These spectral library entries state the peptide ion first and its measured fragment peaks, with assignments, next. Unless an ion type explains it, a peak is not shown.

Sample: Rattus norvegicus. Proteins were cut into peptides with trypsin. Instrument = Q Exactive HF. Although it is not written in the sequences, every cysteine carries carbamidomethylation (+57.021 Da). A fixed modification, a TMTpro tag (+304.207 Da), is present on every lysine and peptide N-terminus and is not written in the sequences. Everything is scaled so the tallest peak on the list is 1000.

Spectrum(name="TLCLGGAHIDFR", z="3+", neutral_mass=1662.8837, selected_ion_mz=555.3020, mz=[110.07, 175.12, 223.16, 251.15, 305.16, 322.19, 323.15, 366.18, 406.26, 436.72, 437.21, 491.35, 501.34, 519.35, 550.30, 651.38, 679.38, 687.36, 758.39, 792.46, 815.42, 849.48, 872.44, 906.50, 949.55, 977.54, 985.52, 1114.60, 1145.55, 1258.64, 1342.71, 1663.89], RelativeIntensity=[423, 126, 49, 44, 67, 1000, 66, 68, 363, 43, 137, 52, 58, 495, 182, 120, 510, 375, 79, 55, 224, 95, 695, 160, 57, 166, 235, 52, 154, 83, 73, 49], label=["imm H", "y1", "internal-HI-CO", "internal-HI", "y2-NH3", "y2", "internal-GGAH", "internal-HID", "b1", "y8 2+", "y3", "a2", "b2-H2O", "b2", "y4", "a3", "b3", "y5", "y6", "b4", "y7", "b5", "y8", "b6", "a7", "b7", "y9", "b8", "y10", "y11", "b10", "precursor"])
Confidence: 99%

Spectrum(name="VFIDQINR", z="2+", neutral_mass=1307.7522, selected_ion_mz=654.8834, mz=[120.08, 175.12, 272.14, 305.21, 376.29, 404.28, 513.28, 530.30, 551.35, 664.44, 779.46, 905.48, 907.52, 1308.76], RelativeIntensity=[53, 213, 76, 90, 71, 144, 52, 527, 120, 91, 243, 171, 153, 1000], label=["imm F", "y1", "y2-NH3", "whole tag", "a1", "b1", "y4-NH3", "y4", "b2", "b3", "b4", "y7", "b5", "precursor"])
Confidence: 99%

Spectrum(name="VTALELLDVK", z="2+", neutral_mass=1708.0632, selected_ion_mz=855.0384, mz=[305.21, 376.29, 404.28, 451.32, 505.33, 548.37, 550.39, 576.37, 665.42, 689.45, 778.50, 818.49, 891.58, 931.58, 1020.63, 1044.66, 1133.71, 1159.69, 1204.75, 1258.76, 1305.80, 1709.07], RelativeIntensity=[147, 95, 290, 347, 112, 43, 307, 172, 181, 180, 134, 369, 135, 281, 108, 147, 78, 375, 57, 102, 151, 1000], label=["whole tag", "a1", "b1", "y1", "b2", "a3", "y2", "b3", "y3", "b4", "y4", "b5", "y5", "b6", "y6", "b7", "y7", "b8", "y8", "b9", "y9", "precursor"])
Confidence: 99%

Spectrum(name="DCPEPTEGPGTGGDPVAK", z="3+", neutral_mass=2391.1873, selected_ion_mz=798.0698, mz=[155.08, 169.13, 197.13, 256.13, 305.21, 385.17, 420.24, 451.32, 485.20, 522.36, 552.28, 580.27, 621.43, 677.33, 718.48, 778.37, 806.37, 833.51, 890.53, 947.55, 986.46, 1004.47, 1105.52, 1115.50, 1133.51, 1172.52, 1190.53, 1202.67, 1259.69, 1674.72], RelativeIntensity=[54, 143, 63, 35, 41, 39, 138, 244, 146, 544, 41, 269, 126, 36, 1000, 150, 834, 59, 81, 149, 64, 122, 55, 75, 280, 49, 247, 130, 85, 40], label=["internal-GP", "internal-PV-CO", "internal-PV", "internal-PGT", "whole tag", "internal-PTEG", "b1", "y1", "internal-PGTGGD", "y2", "a2", "b2", "y3", "b3", "y4", "a4", "b4", "y5", "y6", "y7", "b6-H2O", "b6", "a7", "b7-H2O", "b7", "b8-H2O", "b8", "y10", "y11", "b14"])
Confidence: 99%